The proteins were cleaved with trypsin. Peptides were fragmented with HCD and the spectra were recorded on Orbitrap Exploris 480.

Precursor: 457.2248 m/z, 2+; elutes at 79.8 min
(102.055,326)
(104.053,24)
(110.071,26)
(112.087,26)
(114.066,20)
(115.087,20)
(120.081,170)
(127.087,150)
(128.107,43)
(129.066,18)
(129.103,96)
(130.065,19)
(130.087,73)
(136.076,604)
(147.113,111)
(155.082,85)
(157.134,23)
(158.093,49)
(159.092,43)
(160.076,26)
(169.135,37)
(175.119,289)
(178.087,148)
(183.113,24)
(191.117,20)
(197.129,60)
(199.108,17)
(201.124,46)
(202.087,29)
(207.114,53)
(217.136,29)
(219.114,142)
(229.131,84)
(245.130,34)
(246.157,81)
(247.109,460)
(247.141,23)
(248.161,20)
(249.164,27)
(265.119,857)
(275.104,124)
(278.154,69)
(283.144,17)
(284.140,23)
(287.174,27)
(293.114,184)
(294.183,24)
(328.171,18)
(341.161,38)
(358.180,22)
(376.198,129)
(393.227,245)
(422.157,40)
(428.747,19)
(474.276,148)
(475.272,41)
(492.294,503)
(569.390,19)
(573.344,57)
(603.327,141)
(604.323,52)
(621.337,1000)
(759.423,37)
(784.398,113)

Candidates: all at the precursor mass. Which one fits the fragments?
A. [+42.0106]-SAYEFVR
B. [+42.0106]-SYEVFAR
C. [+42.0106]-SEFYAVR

[+42.0106]-SYEVFAR, choice B. Matching the b and y ions to the spectrum gives 2 for A, 8 for B and 2 for C.

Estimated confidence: probable
Annotated peaks: a1 at 102.055, imm(R-NH3) at 112.087, imm(F) at 120.081, imm(Y) at 136.076, y1-NH3 at 158.093, y1 at 175.119, int FA-CO at 191.117, int FA at 219.114, y2-NH3 at 229.131, y2 at 246.157, a2 at 265.119, b2-H2O at 275.104, b2 at 293.114, y3-NH3 at 376.198, y3 at 393.227, b3 at 422.157, y4-NH3 at 475.272, y4 at 492.294, y5-H2O at 603.327, y5 at 621.337, y6 at 784.398